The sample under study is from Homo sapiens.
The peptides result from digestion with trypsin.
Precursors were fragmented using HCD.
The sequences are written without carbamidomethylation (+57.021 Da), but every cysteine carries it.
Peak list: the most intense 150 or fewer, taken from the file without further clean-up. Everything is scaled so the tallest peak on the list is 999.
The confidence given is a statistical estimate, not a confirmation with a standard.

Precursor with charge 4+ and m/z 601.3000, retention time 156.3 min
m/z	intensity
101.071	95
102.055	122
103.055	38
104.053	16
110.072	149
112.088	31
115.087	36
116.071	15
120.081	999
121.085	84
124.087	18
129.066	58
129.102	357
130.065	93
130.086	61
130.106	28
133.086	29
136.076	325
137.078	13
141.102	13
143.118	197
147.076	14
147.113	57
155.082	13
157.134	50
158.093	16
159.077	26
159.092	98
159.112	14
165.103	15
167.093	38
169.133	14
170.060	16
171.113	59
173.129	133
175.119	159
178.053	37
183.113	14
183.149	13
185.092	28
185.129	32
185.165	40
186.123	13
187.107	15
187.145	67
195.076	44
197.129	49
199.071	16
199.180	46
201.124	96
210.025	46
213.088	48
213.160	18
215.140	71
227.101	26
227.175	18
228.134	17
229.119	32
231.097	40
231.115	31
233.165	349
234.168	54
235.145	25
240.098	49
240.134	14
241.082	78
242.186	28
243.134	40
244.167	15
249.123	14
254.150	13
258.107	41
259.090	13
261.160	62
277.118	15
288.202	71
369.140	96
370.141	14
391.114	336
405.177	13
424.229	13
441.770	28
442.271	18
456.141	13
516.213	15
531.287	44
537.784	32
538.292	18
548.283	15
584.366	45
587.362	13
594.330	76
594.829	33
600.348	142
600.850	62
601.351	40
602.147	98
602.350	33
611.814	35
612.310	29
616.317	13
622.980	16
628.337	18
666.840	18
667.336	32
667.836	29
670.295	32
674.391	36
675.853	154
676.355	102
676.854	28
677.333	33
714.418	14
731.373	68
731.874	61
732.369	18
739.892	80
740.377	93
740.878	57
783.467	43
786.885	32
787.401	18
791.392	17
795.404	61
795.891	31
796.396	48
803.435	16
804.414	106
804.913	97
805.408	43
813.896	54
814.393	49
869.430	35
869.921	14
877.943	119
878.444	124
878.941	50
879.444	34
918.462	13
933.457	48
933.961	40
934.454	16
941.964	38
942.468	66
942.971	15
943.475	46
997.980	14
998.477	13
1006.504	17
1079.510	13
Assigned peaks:
| m/z | ion |
|---|---|
| 147.113 | y1 +K |
| 587.362 | y5 |
| 674.391 | y6 +S |
| 803.435 | y7 +E |
| 918.462 | y8 +D |
| 537.784 | y9^2 +R |
| 594.330 | y10^2 +L |
| 675.853 | y11^2 +Y |
| 739.892 | y12^2 +Q |
| 804.414 | y13^2 +E |
| 877.943 | y14^2 +F |
| 941.964 | y15^2 +Q |
| 1006.504 | y16^2 +E |
| 261.160 | b2 +FI |
| 129.102 | y1-H2O |
| 130.086 | y1-NH3 |
| 667.336 | y11-NH3^2 |
| 731.373 | y12-NH3^2 |
| 795.404 | y13-H2O^2 |
| 795.891 | y13-NH3^2 |
| 869.430 | y14-NH3^2 |
| 933.457 | y15-NH3^2 |
| 997.980 | y16-NH3^2 |
| 233.165 | a2 |
| 143.118 | int. GL-CO |
| 171.113 | int. GL |
| 215.140 | int. IE-CO |
| 228.134 | int. LN |
| 231.097 | int. EE-CO |
| 240.098 | int. EQ-H2O |
| 241.082 | int. EE-H2O |
| 243.134 | int. IE |
| 249.123 | int. FE-CO |
| 258.107 | int. EQ |
| 259.090 | int. EE |
| 277.118 | int. FE |
| 405.177 | int. EQF |
| 548.283 | int. YLRD |
| 101.071 | Q immonium |
| 102.055 | E immonium |
| 112.088 | R-NH3 immonium |
| 120.081 | F immonium |
| 136.076 | Y immonium |
| 121.085 | F immonium+i |
| 130.106 | y1-H2O+i |
| 137.078 | Y immonium+i |
| 234.168 | a2+i |
| 594.829 | y10^2+i |
| 667.836 | y11-NH3^2+i |
| 676.355 | y11^2+i |
| 676.854 | y11^2+2i |
| 731.874 | y12-NH3^2+i |
| 732.369 | y12-NH3^2+2i |
| 796.396 | y13-NH3^2+i |
| 804.913 | y13^2+i |
| 805.408 | y13^2+2i |
| 878.444 | y14^2+i |
| 878.941 | y14^2+2i |
| 879.444 | y14^2+3i |
| 933.961 | y15-NH3^2+i |
| 942.468 | y15^2+i |
| 942.971 | y15^2+2i |
| 998.477 | y16-NH3^2+i |
ID: FIEEQFEQYLRDESGLNRK at M+1 (prob. 90%)
Modifications: none
Theoretical neutral mass: 2400.1710 Da
Explained intensity: 58%
Cleavages seen: 14 of 18
Residues whose order the peaks leave open: F1-I2, G15-R18